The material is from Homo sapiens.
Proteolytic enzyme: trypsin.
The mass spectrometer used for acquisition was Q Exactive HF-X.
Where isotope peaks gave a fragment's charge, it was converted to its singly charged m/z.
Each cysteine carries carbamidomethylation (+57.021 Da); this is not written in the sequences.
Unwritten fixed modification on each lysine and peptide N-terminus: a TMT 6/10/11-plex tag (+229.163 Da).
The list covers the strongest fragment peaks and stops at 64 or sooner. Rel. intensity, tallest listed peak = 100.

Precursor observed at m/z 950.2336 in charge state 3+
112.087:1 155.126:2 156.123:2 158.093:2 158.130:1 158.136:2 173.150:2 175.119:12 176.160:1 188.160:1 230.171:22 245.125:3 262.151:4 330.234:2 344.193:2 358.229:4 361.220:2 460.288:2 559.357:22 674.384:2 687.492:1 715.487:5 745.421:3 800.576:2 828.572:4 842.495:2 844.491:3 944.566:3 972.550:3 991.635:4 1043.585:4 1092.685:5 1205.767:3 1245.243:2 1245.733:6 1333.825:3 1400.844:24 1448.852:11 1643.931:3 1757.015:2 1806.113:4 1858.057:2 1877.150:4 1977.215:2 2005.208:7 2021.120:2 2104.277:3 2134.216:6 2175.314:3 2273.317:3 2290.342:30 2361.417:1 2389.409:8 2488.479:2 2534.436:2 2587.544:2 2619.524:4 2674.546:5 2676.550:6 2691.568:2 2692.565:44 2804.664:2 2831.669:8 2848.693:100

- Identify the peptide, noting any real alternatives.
  QKLYTLQDKAQVADVVVSR (firm)

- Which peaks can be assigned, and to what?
  y1 +R 175.119
y2 +S 262.151
y3 +V 361.220
y4 +V 460.288
y5 +V 559.357
y6 +D 674.384
y7 +A 745.421
y8 +V 844.491
y9 +Q 972.550
y10 +A 1043.585
y11 +K 1400.844
y13 +QD 1643.931
y14 +L 1757.015
y15 +T 1858.057
y16 +Y 2021.120
y17 +L 2134.216
b1 +Q 358.229
b2 +K 715.487
b3 +L 828.572
b4 +Y 991.635
b5 +T 1092.685
b6 +L 1205.767
b7 +Q 1333.825
b8 +D 1448.852
b9 +K 1806.113
b10 +A 1877.150
b11 +Q 2005.208
b12 +V 2104.277
b13 +A 2175.314
b14 +D 2290.342
b15 +V 2389.409
b16 +V 2488.479
b17 +V 2587.544
y1-NH3 158.093
y2-NH3 245.125
y3-NH3 344.193
b14-NH3 2273.317
a1 330.234
a2 687.492
a3 800.576
a11 1977.215
a15 2361.417
parent-NH3+++ 944.566
parent 2848.693
immonium R-NH3 112.087
cleaved tag 230.171

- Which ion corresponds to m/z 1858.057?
  Identity of m/z 1858.057: y15 - the last 15 residues (TLQDKAQVADVVVSR), charge 1+.